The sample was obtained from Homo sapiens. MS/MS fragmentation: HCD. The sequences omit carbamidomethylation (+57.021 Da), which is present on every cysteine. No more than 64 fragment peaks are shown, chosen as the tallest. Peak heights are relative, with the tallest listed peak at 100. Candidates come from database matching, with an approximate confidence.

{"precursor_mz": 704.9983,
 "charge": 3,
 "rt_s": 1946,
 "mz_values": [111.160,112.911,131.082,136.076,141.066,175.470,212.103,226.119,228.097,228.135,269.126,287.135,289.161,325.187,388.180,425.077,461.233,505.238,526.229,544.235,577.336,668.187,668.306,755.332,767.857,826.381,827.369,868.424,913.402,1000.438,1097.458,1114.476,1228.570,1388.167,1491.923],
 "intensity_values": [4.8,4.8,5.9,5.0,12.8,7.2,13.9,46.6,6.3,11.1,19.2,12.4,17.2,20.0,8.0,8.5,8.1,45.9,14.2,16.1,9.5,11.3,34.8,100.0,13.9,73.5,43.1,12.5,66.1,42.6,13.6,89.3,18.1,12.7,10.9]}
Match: GTQTSSPQVLNSSASYSENR
Match confidence: confident, 99%
Lower-ranked matches: nothing close
Theoretical neutral mass: 2111.9720 Da
Precursor mass error: +0.5 ppm
Explained intensity: 79%
Protein match: Zinc finger and BTB domain-containing protein 44 (ZBTB44, Q8NCP5)
Protein's organism: Homo sapiens
Observed mass: 2111.973 Da
Stretches of unproven order: G1-Q3, S5-L10, S17-E18, N19-R20
Fragment annotation:
a2	131.082
imm. Y	136.076
b2-H2O	141.066
int(PQ)	226.119
int(QV)	228.135
b3-H2O	269.126
b3	287.135
y2	289.161
int(PQV)	325.187
b4	388.180
y4	505.238
b6-H2O	544.235
y5	668.306
y6	755.332
y14-NH3 2+	767.857
y7	826.381
b9-H2O	868.424
y8	913.402
y9	1000.438
y10-NH3	1097.458
y10	1114.476